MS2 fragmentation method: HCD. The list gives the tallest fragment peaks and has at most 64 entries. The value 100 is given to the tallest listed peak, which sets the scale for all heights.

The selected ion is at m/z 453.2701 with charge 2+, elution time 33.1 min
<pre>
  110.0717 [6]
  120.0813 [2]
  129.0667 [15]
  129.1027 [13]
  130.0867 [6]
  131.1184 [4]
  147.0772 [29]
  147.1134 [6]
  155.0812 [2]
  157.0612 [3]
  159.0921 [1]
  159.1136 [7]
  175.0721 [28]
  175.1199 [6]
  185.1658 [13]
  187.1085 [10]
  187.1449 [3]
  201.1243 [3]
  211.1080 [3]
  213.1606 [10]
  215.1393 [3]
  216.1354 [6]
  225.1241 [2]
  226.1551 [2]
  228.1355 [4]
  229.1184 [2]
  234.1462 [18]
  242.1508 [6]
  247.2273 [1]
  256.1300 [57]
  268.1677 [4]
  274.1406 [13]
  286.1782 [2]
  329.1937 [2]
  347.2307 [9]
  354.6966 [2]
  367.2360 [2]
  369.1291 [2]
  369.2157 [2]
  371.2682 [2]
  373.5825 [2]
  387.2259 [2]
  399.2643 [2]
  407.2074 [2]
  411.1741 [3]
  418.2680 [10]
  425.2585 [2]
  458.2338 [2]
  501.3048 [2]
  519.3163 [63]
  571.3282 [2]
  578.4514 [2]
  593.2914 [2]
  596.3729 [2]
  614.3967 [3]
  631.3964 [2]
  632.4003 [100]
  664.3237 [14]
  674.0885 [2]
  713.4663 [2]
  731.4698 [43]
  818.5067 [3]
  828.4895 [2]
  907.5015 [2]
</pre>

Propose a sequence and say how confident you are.
SSVLTAISK
ID confidence: 0.99

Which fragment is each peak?
* 147.11 = y1
* 234.15 = y2
* 347.23 = y3
* 418.27 = y4
* 519.32 = y5
* 632.40 = y6
* 731.47 = y7
* 818.51 = y8
* 175.07 = b2
* 274.14 = b3
* 387.23 = b4
* 129.10 = y1-H2O
* 130.09 = y1-NH3
* 216.14 = y2-H2O
* 201.12 = y4-NH3²⁺
* 501.30 = y5-H2O
* 713.47 = y7-H2O
* 157.06 = b2-H2O
* 256.13 = b3-H2O
* 369.22 = b4-H2O
* 147.08 = a2
* 159.11 = internal SV-CO
* 185.17 = internal VL-CO
* 187.11 = internal SV
* 187.14 = internal LT-CO
* 213.16 = internal VL
* 215.14 = internal LT
* 268.17 = internal LTA-H2O
* 286.18 = internal LTA
* 399.26 = internal LTAI

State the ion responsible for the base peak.
That peak, m/z 632.4003, is y6: the last 6 residues (LTAISK), charge 1+.

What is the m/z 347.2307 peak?
Ion y3 is the peak at m/z 347.2307: the last 3 residues (ISK), charge 1+.

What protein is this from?
Mediator of RNA polymerase II transcription subunit 24 (MED24, O75448), residues 76 to 84.